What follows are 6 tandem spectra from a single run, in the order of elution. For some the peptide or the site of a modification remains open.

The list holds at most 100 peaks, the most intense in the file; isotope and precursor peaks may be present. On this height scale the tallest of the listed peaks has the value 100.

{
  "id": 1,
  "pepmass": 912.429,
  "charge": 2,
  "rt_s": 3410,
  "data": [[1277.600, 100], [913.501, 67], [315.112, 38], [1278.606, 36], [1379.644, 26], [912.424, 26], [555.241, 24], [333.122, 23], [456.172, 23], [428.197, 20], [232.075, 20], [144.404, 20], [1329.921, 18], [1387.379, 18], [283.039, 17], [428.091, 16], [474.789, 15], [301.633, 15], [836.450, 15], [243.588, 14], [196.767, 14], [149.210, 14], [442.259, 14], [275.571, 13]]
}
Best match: C(cam)ATITPDEERVEEFK (tentative)
Matched peaks:
| m/z | ion |
|---|---|
| 232.075 | b2 |
| 315.112 | b3-18 |
| 333.122 | b3 |
| 428.197 | b4-18 |
| 912.424 | precursor^2 |
| 1277.600 | y10 |
| 1278.606 | y10 iso1 |

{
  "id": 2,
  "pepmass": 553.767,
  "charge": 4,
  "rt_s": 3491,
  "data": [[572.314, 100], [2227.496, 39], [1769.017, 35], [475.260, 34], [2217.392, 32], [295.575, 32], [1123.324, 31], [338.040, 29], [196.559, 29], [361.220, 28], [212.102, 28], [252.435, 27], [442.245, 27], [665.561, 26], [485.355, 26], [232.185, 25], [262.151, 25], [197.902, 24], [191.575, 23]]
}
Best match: KLEDIC(cam)PSTHNMDVPNVSR (tentative)
Matched peaks:
| m/z | ion |
|---|---|
| 262.151 | y2 |
| 361.220 | y3 |
| 475.260 | y4 |
| 572.314 | y5 |

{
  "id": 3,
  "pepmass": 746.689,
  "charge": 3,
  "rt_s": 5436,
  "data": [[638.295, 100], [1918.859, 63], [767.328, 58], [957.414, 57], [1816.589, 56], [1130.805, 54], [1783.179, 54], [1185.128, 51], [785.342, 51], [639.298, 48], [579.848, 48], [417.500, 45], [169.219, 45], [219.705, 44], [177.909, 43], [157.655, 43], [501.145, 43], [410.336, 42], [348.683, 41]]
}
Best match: EVANEGNALVAGGVSMTPC(cam)YAK (tentative)
Matched peaks:
| m/z | ion |
|---|---|
| 638.295 | y5 |
| 639.298 | y5 iso1 |
| 767.328 | b8-18 |
| 785.342 | b8 |
| 957.414 | y8 |

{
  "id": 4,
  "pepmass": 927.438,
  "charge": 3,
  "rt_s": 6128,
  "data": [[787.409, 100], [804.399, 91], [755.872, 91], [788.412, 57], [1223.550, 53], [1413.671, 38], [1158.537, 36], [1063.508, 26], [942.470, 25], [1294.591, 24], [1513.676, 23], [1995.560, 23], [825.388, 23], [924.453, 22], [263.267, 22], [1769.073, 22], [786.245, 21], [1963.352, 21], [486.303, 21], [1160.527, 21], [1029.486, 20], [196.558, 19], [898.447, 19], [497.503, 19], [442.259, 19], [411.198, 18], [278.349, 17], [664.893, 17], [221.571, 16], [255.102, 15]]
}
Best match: AYHEQLTVSEITNAC(cam)FEPANQMVK (fairly confident)
Mods: carbamidomethylation on C15
Monoisotopic mass: 2779.2946 Da
Matched peaks:
| m/z | ion |
|---|---|
| 411.198 | int. PANQ |
| 787.409 | y7 |
| 788.412 | y7 iso1 |
| 825.388 | b7-18 |
| 898.447 | y8-18 |
| 924.453 | b8-18 |
| 942.470 | b8 |
| 1029.486 | b9 |
| 1063.508 | y9 |
| 1158.537 | b10 |
| 1223.550 | y10 |
| 1294.591 | y11 |

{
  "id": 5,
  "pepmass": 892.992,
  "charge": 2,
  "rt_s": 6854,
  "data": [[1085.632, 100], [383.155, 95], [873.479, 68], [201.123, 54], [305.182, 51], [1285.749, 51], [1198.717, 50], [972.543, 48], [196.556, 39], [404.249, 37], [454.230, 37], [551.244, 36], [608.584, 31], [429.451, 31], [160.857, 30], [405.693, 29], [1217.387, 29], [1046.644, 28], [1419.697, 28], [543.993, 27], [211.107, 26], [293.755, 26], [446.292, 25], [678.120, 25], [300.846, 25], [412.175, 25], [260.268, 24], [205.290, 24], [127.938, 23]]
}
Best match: EVGDVSILVNNAGIVTGK (fairly confident)
Mods: none
Monoisotopic mass: 1783.9680 Da
Matched peaks:
| m/z | ion |
|---|---|
| 201.123 | a2 |
| 211.107 | b2-18 |
| 305.182 | y3 |
| 383.155 | b4-18 |
| 404.249 | y4 |
| 873.479 | y9 |
| 972.543 | y10 |
| 1085.632 | y11 |
| 1198.717 | y12 |
| 1285.749 | y13 |

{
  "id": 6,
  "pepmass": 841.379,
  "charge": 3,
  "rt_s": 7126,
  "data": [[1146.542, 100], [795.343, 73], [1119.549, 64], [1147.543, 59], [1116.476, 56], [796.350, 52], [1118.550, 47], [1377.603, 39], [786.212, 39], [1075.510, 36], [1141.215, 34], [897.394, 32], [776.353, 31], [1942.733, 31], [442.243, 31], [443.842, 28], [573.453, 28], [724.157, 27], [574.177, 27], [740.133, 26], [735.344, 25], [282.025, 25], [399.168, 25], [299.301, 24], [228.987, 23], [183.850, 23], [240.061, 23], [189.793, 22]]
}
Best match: ELRDFDLEGAPYGYTPFC(cam)ESR (fairly confident)
Mods: carbamidomethylation on C18
Monoisotopic mass: 2521.1220 Da
Matched peaks:
| m/z | ion |
|---|---|
| 776.353 | b6 |
| 795.343 | y6 |
| 796.350 | y6 iso1 |
| 1075.510 | b9 |
| 1116.476 | y9 |
| 1118.550 | a10 |
| 1119.549 | a10 iso1 |
| 1146.542 | b10 |
| 1147.543 | b10 iso1 |

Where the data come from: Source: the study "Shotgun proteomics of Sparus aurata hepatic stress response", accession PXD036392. Species sampled: Sparus aurata. Peptides were produced with trypsin as the protease. The peptides were measured on Q Exactive.